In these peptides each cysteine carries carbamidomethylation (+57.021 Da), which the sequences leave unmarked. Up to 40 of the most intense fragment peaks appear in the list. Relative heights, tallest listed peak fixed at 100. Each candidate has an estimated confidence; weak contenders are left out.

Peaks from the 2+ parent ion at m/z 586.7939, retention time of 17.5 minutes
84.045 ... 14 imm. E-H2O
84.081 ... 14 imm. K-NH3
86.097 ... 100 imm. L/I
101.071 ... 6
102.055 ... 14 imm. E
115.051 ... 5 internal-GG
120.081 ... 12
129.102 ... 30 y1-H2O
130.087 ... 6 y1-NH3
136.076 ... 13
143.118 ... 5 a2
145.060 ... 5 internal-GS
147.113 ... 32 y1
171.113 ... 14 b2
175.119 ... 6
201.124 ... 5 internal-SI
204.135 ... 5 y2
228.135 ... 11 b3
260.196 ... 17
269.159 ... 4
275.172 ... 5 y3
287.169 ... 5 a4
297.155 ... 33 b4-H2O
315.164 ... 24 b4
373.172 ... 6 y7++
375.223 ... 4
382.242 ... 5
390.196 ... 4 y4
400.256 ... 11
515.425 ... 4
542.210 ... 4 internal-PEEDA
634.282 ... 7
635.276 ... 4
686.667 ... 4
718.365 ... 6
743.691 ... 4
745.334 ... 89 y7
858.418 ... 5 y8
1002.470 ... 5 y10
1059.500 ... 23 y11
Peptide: IGGSIPEEDAGK
Estimated confidence: 99%
Modified residues: none
Formula: C49H81N13O20
Theoretical neutral mass: 1171.5721 Da
Mass error: +1.0 ppm
Share of listed intensity explained: 81%
Bond coverage: 9 of 11
Taxon: Homo sapiens

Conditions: The sample is from Homo sapiens. Sample conditions: run type: fraction series; strain: Hep3B; material: cells; health: hepatocellular carcinoma; method: Q Exactive, data-dependent LC-MS/MS; fraction: fraction 15. Method used for fragmentation: HCD.